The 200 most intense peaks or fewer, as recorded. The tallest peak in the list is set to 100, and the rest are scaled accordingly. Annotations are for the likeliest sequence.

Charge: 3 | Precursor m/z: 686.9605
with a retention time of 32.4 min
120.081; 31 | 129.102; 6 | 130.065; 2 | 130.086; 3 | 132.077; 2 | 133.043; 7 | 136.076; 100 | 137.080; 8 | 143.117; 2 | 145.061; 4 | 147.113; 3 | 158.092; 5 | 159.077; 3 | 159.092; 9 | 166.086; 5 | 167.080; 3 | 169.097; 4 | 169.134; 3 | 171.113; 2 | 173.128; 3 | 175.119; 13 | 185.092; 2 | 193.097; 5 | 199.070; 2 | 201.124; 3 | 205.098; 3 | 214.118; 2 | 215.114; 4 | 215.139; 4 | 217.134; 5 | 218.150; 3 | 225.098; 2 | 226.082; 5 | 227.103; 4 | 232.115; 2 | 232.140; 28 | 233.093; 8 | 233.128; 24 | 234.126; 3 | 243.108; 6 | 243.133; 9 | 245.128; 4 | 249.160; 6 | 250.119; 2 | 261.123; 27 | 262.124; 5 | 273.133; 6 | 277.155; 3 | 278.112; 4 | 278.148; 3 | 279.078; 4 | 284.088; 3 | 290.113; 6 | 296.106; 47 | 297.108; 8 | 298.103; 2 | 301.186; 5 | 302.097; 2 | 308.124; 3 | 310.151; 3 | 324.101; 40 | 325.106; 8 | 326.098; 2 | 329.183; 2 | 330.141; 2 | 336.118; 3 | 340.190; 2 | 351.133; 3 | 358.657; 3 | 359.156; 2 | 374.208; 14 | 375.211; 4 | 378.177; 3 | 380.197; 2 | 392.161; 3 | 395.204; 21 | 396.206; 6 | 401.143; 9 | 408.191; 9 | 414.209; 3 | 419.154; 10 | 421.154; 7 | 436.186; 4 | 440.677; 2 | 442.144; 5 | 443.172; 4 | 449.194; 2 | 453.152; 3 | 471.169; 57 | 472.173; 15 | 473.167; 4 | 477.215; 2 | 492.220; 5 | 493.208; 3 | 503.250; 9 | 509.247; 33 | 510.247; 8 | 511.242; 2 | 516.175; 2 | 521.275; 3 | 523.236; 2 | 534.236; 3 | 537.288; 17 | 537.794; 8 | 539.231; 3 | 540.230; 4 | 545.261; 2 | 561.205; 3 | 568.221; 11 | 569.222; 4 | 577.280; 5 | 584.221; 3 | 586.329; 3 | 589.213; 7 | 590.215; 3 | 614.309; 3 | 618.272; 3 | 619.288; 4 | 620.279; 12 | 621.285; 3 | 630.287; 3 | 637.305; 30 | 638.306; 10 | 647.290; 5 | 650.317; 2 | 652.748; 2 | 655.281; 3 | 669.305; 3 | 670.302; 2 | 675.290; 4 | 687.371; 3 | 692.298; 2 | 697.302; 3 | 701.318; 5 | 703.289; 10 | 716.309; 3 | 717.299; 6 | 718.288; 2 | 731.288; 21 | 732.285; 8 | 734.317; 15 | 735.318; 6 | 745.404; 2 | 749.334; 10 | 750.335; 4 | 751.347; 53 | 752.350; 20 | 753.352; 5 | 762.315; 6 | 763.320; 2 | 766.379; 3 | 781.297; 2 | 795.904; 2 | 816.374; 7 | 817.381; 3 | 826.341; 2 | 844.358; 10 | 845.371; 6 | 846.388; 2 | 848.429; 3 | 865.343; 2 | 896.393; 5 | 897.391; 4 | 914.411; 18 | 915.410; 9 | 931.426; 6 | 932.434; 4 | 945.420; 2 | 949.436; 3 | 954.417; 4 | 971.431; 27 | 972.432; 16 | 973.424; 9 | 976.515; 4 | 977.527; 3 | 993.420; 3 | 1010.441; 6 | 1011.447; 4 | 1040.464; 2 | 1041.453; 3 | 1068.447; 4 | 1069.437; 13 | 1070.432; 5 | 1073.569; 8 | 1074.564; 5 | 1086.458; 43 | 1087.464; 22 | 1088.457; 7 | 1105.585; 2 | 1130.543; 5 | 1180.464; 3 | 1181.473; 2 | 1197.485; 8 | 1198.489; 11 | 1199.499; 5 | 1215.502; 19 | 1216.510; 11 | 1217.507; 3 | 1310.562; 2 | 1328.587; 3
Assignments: y1 at 175.12, y2 at 232.14, y3 at 395.20, y4 at 509.25, y5 at 637.31, y6 at 751.35, y7 at 914.41, y8 at 971.43, y9 at 1086.46, y10 at 1215.50, y11 at 1328.59, b2 at 324.10, b3 at 471.17, b4 at 568.22, b5 at 731.29, y1-NH3 at 158.09, y2-NH3 at 215.11, y3-NH3 at 378.18, y4-NH3 at 492.22, y5-NH3 at 620.28, y6-NH3 at 734.32, y7-NH3²⁺ at 449.19, y9-NH3 at 1069.44, y10-H2O at 1197.49, a1 at 133.04, a2 at 296.11, a3 at 443.17, a4 at 540.23, a5 at 703.29, internal-LE-CO at 215.14, internal-FP-CO at 217.13, internal-PY-CO at 233.13, internal-NQ at 243.11, internal-LE at 243.13, internal-FP at 245.13, internal-YL-CO at 249.16, internal-YN-CO at 250.12, internal-PY at 261.12, internal-YL at 277.16, internal-YN at 278.11, internal-EN(+0.98)G-H2O at 284.09, internal-EN(+0.98)G at 302.10, internal-N(+0.98)GY at 336.12, internal-PYL at 374.21, internal-YFP at 408.19, internal-PYLE at 503.25, internal-FPYL at 521.28, internal-PYLEN(+0.98) at 618.27, imm F at 120.08, imm Y at 136.08, imm Y iso1 at 137.08, internal-PY iso1 at 262.12, a2 iso1 at 297.11, b2 iso1 at 325.11, internal-PYL iso1 at 375.21, y3 iso1 at 396.21, b3 iso1 at 472.17, y4 iso1 at 510.25, b4 iso1 at 569.22, y5-NH3 iso1 at 621.29, y5 iso1 at 638.31, y6-NH3 iso1 at 735.32, y6 iso1 at 752.35, y6 iso2 at 753.35, y7 iso1 at 915.41, y8 iso1 at 972.43, y9-NH3 iso1 at 1070.43, y9 iso1 at 1087.46, y10-H2O iso1 at 1198.49, y10-H2O iso2 at 1199.50, y10 iso1 at 1216.51, y10 iso2 at 1217.51
Proposed sequence: C(+57.02)YFPYLEN(+0.98)GYNQNYGR
ID confidence: 0.99
Modifications: carbamidomethylation on C1 and deamidation on N8
Molecular formula: C93H123N23O29S
Monoisotopic mass: 2057.8578 Da

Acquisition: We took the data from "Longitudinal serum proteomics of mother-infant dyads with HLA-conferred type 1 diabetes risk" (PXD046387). The sample material stems from Homo sapiens. Serum diluted in 8 M urea, reduced (DTT), alkylated (IAA), trypsin digested, SepPak desalted; 500 ng on EASY-nLC 1200 with 40 cm C18 column, Q Exactive HF, data-dependent top-15 HCD. Conditions of this sample: material: serum; clinical group: HLA-conferred type 1 diabetes risk; time: time of delivery. Protein cleavage by trypsin. The instrument was Q Exactive HF, and the fragmentation method was HCD.